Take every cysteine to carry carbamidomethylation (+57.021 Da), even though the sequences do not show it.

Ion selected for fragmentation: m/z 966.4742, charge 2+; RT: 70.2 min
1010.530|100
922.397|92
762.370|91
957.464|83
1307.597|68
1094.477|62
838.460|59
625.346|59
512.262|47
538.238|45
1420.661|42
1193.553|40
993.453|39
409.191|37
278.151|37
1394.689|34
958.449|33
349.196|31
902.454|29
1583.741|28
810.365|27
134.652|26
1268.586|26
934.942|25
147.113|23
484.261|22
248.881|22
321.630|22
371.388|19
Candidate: (+26.02)-KGHYLNVTAPTADEMMK
Confidence: 90%
Other possibilities: none close
Mods: an acetaldehyde adduct on the N-terminus | Calculated mass: 1930.9281 Da | Precursor mass error: +3.0 ppm | Bond coverage: 11 of 16 | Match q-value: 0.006 | Precursor neutral mass: 1930.934 Da | Order not fixed by the main ion series: K1-H3, P10-D13
Ion assignments: b9 at 1010.53, y8 at 922.40, b14++ at 762.37, precursor-H2O++ at 957.46, y12 at 1307.60, y10 at 1094.48, b7 at 838.46, b5 at 625.35, b4 at 512.26, y4 at 538.24, y13 at 1420.66, y11 at 1193.55, y9 at 993.45, y3 at 409.19, y2 at 278.15, b13 at 1394.69, b3 at 349.20, y14 at 1583.74, y1 at 147.11

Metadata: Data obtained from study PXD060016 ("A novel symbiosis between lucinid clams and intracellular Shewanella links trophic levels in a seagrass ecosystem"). Peptides were produced with trypsin as the protease. Data were collected with HCD fragmentation on Q Exactive HF.